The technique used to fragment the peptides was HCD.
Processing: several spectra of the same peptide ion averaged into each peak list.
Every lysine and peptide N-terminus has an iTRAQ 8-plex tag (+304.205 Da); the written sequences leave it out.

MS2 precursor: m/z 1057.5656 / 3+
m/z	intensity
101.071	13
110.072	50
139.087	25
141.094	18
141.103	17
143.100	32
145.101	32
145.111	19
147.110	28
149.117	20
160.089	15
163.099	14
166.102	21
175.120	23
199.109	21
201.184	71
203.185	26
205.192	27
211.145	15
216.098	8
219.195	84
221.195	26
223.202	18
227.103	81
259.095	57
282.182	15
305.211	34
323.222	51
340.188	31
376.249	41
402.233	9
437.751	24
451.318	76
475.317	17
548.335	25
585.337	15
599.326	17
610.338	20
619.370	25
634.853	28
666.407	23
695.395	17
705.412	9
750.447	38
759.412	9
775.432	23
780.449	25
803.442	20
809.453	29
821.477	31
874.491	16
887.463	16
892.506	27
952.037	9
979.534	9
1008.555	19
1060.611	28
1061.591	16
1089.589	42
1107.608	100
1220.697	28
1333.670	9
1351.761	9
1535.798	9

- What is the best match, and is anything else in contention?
  * TAAATTASQPEIASGSAMIVDLNTNK: near certain, 98%

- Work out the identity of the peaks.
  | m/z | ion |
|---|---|
| 1107.608 | b9 |
| 451.318 | y1 |
| 1089.589 | b9-H2O |
| 305.211 | whole tag |
| 340.188 | PEI internal |
| 821.477 | b6 |
| 1220.697 | y8 |
| 892.506 | b7 |
| 780.449 | y4 |
| 619.370 | b4 |
| 548.335 | b3 |
| 666.407 | y3 |
| 803.442 | b6-H2O |
| 1008.555 | y6 |
| 874.491 | b7-H2O |
| 101.071 | imm Q |
| 1333.670 | b11 |
| 1351.761 | y9 |
| 979.534 | b8 |
| 216.098 | ASG internal |

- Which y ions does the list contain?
  y1, y3, y4, y6, y8 and y9.

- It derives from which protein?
  D-alanyl-D-alanine endopeptidase (pbpG, P0AFI5), residues 27 to 52.

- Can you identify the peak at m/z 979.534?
  At m/z 979.534: b8, corresponding to the first 8 residues (TAAATTAS), charge 1+.